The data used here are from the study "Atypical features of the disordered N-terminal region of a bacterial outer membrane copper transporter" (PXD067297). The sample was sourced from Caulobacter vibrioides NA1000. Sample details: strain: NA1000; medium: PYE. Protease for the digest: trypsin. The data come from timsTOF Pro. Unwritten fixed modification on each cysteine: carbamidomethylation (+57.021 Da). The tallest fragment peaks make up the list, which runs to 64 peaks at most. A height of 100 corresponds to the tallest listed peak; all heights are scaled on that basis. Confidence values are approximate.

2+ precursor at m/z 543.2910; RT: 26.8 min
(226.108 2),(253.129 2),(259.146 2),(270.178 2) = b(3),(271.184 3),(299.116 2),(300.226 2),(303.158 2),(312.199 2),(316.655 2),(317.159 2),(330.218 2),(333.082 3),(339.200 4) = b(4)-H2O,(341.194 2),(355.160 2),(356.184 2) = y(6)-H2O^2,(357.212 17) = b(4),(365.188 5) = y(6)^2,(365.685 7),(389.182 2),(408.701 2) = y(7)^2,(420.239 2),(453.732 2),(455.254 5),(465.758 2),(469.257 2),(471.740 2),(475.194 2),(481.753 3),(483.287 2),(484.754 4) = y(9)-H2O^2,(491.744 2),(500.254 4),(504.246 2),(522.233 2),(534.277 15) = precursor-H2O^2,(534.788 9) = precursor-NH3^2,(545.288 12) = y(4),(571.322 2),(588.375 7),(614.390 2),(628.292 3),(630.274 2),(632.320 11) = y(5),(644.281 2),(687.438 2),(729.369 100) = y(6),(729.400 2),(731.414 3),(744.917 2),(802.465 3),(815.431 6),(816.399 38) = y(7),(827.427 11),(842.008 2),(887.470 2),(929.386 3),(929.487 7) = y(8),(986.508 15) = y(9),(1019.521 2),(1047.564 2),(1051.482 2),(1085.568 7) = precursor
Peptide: VGLSPSPCLR 99%
Modified residues: only the fixed ones
Molecular formula: C46H80N14O14S
Explained intensity: 66%
Backbone bonds with an ion: 6 of 9
Taxon: Caulobacter vibrioides
Order not fixed by the main ion series: P7-R10